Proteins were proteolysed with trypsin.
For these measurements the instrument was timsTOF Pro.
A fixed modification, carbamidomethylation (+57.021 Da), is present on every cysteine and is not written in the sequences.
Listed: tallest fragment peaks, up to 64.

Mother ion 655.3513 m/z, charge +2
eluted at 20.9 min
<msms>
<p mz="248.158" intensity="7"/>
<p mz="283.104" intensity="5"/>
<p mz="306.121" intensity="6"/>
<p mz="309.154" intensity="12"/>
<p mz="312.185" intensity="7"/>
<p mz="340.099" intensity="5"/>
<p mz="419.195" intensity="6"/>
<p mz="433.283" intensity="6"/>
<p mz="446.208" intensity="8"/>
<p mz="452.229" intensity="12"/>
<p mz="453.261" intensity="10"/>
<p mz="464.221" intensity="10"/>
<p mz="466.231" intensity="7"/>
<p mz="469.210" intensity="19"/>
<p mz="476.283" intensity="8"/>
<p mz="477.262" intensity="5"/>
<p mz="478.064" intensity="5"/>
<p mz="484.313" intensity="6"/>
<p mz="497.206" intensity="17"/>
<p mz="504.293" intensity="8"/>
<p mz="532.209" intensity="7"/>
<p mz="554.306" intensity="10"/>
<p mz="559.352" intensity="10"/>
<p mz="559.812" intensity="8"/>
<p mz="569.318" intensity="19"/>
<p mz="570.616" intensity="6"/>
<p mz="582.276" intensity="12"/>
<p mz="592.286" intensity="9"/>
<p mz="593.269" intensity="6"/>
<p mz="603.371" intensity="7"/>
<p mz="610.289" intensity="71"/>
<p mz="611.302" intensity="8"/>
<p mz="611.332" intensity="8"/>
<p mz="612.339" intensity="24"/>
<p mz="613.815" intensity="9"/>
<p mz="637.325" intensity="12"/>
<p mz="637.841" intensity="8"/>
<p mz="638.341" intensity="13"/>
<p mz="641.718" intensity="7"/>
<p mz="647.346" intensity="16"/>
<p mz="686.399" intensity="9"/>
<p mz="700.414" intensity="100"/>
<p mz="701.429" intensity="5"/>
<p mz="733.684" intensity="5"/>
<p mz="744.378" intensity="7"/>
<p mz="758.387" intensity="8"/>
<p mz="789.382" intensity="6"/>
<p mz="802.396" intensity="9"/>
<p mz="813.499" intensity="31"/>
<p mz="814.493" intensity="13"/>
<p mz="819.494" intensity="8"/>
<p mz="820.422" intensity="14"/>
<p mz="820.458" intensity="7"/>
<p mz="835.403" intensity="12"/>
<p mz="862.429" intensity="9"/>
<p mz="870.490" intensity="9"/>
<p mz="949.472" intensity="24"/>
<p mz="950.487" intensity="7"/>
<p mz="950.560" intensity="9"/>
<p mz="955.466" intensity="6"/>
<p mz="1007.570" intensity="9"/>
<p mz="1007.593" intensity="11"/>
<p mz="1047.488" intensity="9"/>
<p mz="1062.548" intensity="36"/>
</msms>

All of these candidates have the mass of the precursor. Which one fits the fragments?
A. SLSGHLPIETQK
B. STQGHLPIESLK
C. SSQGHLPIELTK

C (SSQGHLPIELTK).

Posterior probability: 99%
Fragment matches:
  248.16 y2+
  603.37 y5+
  700.41 y6+
  813.50 y7+
  950.56 y8+
  1007.57 y9+
  504.29 y9++
  497.21 b5+
  610.29 b6+
  820.42 b8+
  949.47 b9+
  1062.55 b10+
  559.81 y10-NH3++
  592.29 b6-H2O+
  593.27 b6-NH3+
  466.23 b9-H2O++
  469.21 a5+